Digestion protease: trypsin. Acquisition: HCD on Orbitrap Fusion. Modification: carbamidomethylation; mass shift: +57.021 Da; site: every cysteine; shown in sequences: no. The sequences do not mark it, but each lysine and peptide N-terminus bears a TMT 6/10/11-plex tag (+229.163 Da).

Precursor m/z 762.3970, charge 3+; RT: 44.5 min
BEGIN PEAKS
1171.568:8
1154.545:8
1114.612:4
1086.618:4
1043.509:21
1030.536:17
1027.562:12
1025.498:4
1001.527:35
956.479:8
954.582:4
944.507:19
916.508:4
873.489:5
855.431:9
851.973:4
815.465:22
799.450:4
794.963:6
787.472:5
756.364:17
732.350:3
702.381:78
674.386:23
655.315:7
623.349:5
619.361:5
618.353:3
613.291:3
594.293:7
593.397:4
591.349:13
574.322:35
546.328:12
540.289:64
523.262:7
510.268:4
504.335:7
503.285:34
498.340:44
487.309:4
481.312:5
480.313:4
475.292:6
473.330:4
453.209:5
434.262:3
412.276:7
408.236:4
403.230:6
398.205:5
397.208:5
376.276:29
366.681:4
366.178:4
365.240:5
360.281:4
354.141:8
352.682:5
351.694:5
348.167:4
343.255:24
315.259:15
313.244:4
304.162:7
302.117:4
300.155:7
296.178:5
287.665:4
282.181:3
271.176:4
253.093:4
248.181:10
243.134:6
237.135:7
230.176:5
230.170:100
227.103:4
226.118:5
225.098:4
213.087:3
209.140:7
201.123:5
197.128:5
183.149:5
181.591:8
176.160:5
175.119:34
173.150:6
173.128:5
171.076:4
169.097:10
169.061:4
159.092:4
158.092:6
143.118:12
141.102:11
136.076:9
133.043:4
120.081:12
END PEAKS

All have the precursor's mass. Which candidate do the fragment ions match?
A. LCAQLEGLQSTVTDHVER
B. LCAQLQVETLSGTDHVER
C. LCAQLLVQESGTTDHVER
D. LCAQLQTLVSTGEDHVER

A, i.e. LCAQLEGLQSTVTDHVER.

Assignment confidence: 99%
Interpreted peaks:
m/z 175.119: y1
m/z 304.162: y2
m/z 403.230: y3
m/z 540.289: y4
m/z 655.315: y5
m/z 756.364: y6
m/z 855.431: y7
m/z 956.479: y8
m/z 1043.509: y9
m/z 1171.568: y10
m/z 343.255: b1
m/z 503.285: b2
m/z 574.322: b3
m/z 702.381: b4
m/z 815.465: b5
m/z 944.507: b6
m/z 1001.527: b7
m/z 1114.612: b8
m/z 158.092: y1-NH3
m/z 523.262: y4-NH3
m/z 1025.498: y9-H2O
m/z 1154.545: y10-NH3
m/z 315.259: a1
m/z 475.292: a2
m/z 546.328: a3
m/z 674.386: a4
m/z 787.472: a5
m/z 916.508: a6
m/z 1086.618: a8
m/z 173.128: int(TV-CO)
m/z 201.123: int(TV)
m/z 209.140: int(HV-CO)
m/z 225.098: int(DH-CO)
m/z 237.135: int(HV)
m/z 243.134: int(LE)
m/z 253.093: int(DH)
m/z 300.155: int(LEG)
m/z 348.167: int(HVE-H2O)
m/z 354.141: int(TDH)
m/z 366.178: int(HVE)
m/z 453.209: int(VTDH)
m/z 133.043: immonium C(cam)
m/z 230.170: whole tag